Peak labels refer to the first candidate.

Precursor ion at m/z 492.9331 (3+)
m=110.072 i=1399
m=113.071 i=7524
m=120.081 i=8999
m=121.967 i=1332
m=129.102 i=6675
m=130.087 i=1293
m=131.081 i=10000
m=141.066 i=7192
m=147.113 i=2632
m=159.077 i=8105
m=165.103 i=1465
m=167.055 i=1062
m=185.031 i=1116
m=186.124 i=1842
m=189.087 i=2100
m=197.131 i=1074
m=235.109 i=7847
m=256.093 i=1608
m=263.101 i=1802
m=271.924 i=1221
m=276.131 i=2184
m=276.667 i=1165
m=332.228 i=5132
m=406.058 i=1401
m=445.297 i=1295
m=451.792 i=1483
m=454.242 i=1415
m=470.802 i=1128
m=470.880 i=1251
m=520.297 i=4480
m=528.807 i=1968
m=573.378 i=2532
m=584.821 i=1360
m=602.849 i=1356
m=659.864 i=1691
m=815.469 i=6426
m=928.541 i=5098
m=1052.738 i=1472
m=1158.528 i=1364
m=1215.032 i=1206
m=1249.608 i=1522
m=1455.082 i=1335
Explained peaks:
y1	147.113
y3	332.228
y5	573.378
y7	815.469
y8	928.541
y9^2+	528.807
y11^2+	659.864
b2	159.077
y1-H2O	129.102
y1-NH3	130.087
y9-NH3^2+	520.297
b2-H2O	141.066
b3-H2O	256.093
a2	131.081
internal GK	186.124
internal DF-CO	235.109
internal DF	263.101
immonium F	120.081
Suggested sequence: GTDFQLNQLQGKK (very high, 99%)
Modifications: none; Elemental formula: C64H105N19O21; Monoisotopic mass: 1475.7732 Da; Matched intensity: 69%; Cleavages seen: 7 of 12; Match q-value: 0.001; Precursor neutral mass: 1475.777 Da; Order taken from the database: G1-T2, D3-F4, N7-Q8, L9-Q10, G11-K12

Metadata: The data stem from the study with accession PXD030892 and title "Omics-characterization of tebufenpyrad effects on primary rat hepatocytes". The sample material stems from Rattus norvegicus. Cells lysed in IP lysis buffer; media proteins acetone-precipitated; urea denaturation, TCEP reduction, iodoacetamide alkylation, trypsin digestion, C18 tip desalting; LC-MS/MS on Q Exactive. Recorded for this sample: treatment: vehicle (DMSO); dose: 0 µM (1% DMSO); time: 24 h. Protease for the digest: trypsin. For these measurements the instrument was Q Exactive.